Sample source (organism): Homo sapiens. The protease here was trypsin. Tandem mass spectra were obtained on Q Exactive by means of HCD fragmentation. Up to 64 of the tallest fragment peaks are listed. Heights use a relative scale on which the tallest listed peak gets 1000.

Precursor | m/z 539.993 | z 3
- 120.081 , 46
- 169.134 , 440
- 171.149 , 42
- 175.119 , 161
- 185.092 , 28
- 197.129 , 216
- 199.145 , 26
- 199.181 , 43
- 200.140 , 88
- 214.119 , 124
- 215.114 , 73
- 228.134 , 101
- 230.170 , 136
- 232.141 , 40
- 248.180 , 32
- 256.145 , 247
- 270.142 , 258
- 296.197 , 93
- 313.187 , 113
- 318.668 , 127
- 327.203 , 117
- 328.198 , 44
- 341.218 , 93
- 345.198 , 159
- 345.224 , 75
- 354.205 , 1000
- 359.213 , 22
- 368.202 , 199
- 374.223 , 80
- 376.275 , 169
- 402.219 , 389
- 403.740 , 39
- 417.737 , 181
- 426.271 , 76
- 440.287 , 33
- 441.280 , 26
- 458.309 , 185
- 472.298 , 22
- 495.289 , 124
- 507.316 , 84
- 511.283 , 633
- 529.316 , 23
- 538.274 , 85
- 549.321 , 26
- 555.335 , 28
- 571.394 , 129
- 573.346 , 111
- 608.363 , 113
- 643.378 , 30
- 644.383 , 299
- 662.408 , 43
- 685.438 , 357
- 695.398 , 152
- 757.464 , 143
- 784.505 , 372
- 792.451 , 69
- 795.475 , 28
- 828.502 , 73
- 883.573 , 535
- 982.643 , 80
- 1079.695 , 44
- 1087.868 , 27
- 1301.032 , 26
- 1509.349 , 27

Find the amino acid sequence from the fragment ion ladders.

In neutral form, the 3+ precursor at m/z 539.993 has a mass of 1616.957 Da.

y series read C-terminus first; origin at water plus a proton (19.018):
y1 175.119: +156.101 = R
y2 232.141: +57.022 = G
y3 345.224: +113.083 = L/I
y4 458.309: +113.085 = L/I
y5 571.394: +113.085 = L/I
y6 685.438: +114.044 = N
y7 784.505: +99.067 = V
y8 883.573: +99.068 = V
y9 982.643: +99.070 = V
y10 1079.695: +97.052 = P
Step from the last y ion to MH+: 538.27 = an unassigned stretch

The b-ion series, read from the N-terminus, with a start of 1.007 (one proton):
b1 345.198: +344.191 = D with the terminal +229.16
b2 402.219: +57.021 = G

From b 402.219, y 1079.695 and the neutral mass: 137.06 = H

Matched peptide: [TMT6plex]-DGHPVVVNILIGR. Calculated mass: 1616.957 Da. The masses do not tell L from I, so that choice is not read from the ladders.

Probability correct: 0.99
Ions assigned: y1 (175.119) | y2 (232.141) | y3 (345.224) | y4 (458.309) | y5 (571.394) | y6 (685.438) | y7 (784.505) | y8 (883.573) | y9 (982.643) | y10 (1079.695) | b1 (345.198) | b2 (402.219) | b3^2 (270.142) | b4^2 (318.668) | b5^2 (368.202) | b6^2 (417.737) | y2-17 (215.114) | y3-17 (328.198) | y4-17 (441.280) | a2 (374.223) | a3 (511.283) | internal PV-28 (169.134) | internal VV-28 (171.149) | internal PV (197.129) | internal VV (199.145) | internal NI-28 (200.140) | internal VN (214.119) | internal NI (228.134) | internal PVV (296.197) | internal VVN (313.187) | internal VNI (327.203) | internal NIL (341.218) | internal VVNI (426.271) | internal VNIL (440.287) | whole tag (230.170)
Probably co-isolated: [TMT6plex]-EITALAPSTMK[TMT6plex]/3 at m/z 540.65, with y1 (376.275) | b2 (472.298) | y2 (507.316) | b3 (573.346) | y3 (608.363) | b4 (644.383) | y4 (695.398) | b5 (757.464) | y5 (792.451) | b6 (828.502)